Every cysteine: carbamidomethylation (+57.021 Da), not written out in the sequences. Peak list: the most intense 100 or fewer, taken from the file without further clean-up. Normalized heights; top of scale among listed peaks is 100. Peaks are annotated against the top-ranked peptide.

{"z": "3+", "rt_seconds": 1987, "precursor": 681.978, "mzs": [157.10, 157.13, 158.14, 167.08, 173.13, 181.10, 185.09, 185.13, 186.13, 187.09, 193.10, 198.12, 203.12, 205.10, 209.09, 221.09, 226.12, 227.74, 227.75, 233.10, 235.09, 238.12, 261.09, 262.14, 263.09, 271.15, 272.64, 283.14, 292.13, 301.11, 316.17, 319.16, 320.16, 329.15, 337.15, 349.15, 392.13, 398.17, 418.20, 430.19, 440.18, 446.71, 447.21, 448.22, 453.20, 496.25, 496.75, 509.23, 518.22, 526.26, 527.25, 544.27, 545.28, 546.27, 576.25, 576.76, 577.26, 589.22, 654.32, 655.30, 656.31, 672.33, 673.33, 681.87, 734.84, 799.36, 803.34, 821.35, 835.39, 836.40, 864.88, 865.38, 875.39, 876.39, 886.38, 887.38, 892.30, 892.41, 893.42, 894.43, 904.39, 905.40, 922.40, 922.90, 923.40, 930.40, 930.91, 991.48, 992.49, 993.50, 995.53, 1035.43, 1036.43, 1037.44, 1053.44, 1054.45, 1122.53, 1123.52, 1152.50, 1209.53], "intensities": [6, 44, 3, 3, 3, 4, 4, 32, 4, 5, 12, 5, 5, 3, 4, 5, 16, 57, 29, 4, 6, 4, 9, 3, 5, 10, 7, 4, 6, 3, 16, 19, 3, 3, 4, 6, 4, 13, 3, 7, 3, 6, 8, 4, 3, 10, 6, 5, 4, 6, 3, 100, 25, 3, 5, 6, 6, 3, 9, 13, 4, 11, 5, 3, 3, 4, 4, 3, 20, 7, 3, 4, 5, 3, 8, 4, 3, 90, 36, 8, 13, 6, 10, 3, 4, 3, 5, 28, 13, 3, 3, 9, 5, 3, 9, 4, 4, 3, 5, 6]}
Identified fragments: 544.27 (y5) | 892.41 (y8) | 157.13 (a2) | 893.42 (y8 isotope) | 185.13 (b2) | 991.48 (y9) | 545.28 (y5 isotope) | 835.39 (y7) | 319.16 (y3) | 316.17 (b3) | 226.12 (internal QP) | 904.39 (b9-H2O) | 992.49 (y9 isotope) | 655.30 (y6-NH3) | 398.17 (internal PQGD) | 193.10 (internal GY-CO) | 672.33 (y6) | 496.25 (y9(2+)) | 922.40 (b9) | 654.32 (y6-H2O) | 1035.43 (b10-H2O) | 1053.44 (b10) | 261.09 (internal ME) | 894.43 (y8 2nd isotope) | 447.21 (b4) | 836.40 (y7 isotope) | 430.19 (y4-NH3) | 272.64 (y5(2+)) | 496.75 (y9(2+) isotope) | 349.15 (internal GYQ) | 235.09 (internal MM-CO) | 905.40 (b9-H2O isotope) | 446.71 (y8(2+)) | 526.26 (y5-H2O) | 1209.53 (b12) | 157.10 (internal VG) | 292.13 (internal YQ) | 930.91 (y17(2+) isotope) | 1152.50 (b11) | 263.09 (internal MM) | 576.25 (b5) | 673.33 (y6 isotope) | 1036.43 (b10-H2O isotope) | 875.39 (y8-NH3) | 198.12 (internal QP-CO) | 221.09 (internal GY) | 448.22 (internal VGYQ) | 392.13 (internal MME) | 1054.45 (b10 isotope) | 656.31 (y6-NH3 isotope) | 283.14 (internal PQG) | 923.40 (b9 isotope) | 1122.53 (y10) | 233.10 (internal TM) | 799.36 (y15(2+)) | 803.34 (b8-H2O) | 186.13 (b2 isotope) | 865.38 (y16(2+) isotope) | 320.16 (internal VGY) | 418.20 (y7(2+)) | 1037.44 (b10-H2O 2nd isotope) | 734.84 (y14(2+)) | 546.27 (y5 2nd isotope) | 262.14 (y2) | 864.88 (y16(2+)) | 527.25 (y5-NH3) | 821.35 (b8) | 205.10 (internal TM-CO) | 301.11 (internal QGD) | 876.39 (y8-NH3 isotope) | 993.50 (y9 2nd isotope) | 158.14 (a2 isotope) | 930.40 (y17(2+))
Matches:
1. ALMMESGTTMVGYQPQGDK [0.99]
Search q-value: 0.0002
Precursor neutral mass: 2042.912 Da
Stretches of unproven order: A1-L2, S6-T8, P15-Q16, D18-K19

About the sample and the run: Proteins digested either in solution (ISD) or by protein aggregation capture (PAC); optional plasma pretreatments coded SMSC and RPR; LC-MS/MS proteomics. The digestion used trypsin. Fragmentation type: HCD.